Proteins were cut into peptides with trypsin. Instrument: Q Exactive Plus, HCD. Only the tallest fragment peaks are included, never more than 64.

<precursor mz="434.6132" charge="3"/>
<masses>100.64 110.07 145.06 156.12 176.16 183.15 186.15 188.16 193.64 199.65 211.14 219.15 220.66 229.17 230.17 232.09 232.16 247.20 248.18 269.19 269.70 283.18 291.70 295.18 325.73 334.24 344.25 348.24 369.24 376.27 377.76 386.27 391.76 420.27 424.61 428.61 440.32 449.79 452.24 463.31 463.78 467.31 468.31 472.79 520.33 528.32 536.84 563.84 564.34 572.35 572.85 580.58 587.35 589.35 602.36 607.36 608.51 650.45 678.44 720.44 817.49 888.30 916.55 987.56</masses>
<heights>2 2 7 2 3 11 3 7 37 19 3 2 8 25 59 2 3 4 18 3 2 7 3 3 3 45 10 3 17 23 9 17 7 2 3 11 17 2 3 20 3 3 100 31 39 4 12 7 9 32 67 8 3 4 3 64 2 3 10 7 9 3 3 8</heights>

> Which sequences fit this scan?
(tmt)-RVPLSGSK(tmt)
Estimated probability: 0.99

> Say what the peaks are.
internal-SG (145.06), internal-PL-CO (183.15), b(1)^2 (193.64), internal-PL (211.14), whole tag (230.17), internal-SGS (232.09), y(2)^2 (232.16), b(3)-NH3^2 (283.18), b(3)^2 (291.70), y(4)-H2O^2 (295.18), b(4)^2 (348.24), y(1) (376.27), b(1) (386.27), b(5)^2 (391.76), b(6)^2 (420.27), precursor-H2O^3 (428.61), y(2) (463.31), b(7)^2 (463.78), b(2)-NH3 (468.31), y(3) (520.33), y(4)-H2O (589.35), y(4) (607.36), b(4)-NH3 (678.44), y(5) (720.44), y(6) (817.49)

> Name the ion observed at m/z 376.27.
The annotation at m/z 376.27 is y(1), which stands for the last residue (K), charge 1+.